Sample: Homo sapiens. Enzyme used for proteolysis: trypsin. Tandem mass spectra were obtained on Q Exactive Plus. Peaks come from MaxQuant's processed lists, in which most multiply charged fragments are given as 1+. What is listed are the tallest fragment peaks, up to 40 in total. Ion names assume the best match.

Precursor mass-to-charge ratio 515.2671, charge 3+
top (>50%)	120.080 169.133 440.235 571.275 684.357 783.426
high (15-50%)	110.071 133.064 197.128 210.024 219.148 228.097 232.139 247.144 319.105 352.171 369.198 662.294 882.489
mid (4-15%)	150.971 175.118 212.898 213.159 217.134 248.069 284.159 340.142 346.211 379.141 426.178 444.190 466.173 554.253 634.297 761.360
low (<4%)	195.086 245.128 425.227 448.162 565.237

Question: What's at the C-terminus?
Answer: R, arginine.

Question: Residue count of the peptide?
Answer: Residue count: 14.

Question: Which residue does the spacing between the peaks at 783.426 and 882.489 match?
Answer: A gap of 99.063 fits valine (V), residue mass 99.068.

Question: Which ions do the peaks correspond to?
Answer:
175.118 → y1
232.139 → y2
369.198 → y3
440.235 → y4
571.275 → y5
684.357 → y6
783.426 → y7
882.489 → y8
197.128 → b2
284.159 → b3
444.190 → b4
662.294 → b6
761.360 → b7
352.171 → y3-NH3
554.253 → y5-NH3
426.178 → b4-H2O
169.133 → a2
634.297 → a6
195.086 → HG internal
213.159 → VL internal
219.148 → FV-CO internal
247.144 → FV internal
248.069 → SC(+57.02) internal
319.105 → SC(+57.02)A internal
340.142 → MAH internal
346.211 → FVV internal
379.141 → C(+57.02)AF internal
466.173 → SC(+57.02)AF internal
110.071 → immonium H
120.080 → immonium F

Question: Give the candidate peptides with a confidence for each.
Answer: PVSC(+57.02)AFVVLMAHGR [high, 99%]

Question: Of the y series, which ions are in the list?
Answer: y1, y2, y3, y4, y5, y6, y7 and y8.

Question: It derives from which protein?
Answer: Caspase-14 (CASP14, P31944), residues 78 to 91.

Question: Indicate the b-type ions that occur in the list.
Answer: b2, b3, b4, b6 and b7.

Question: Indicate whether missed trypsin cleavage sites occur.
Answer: None.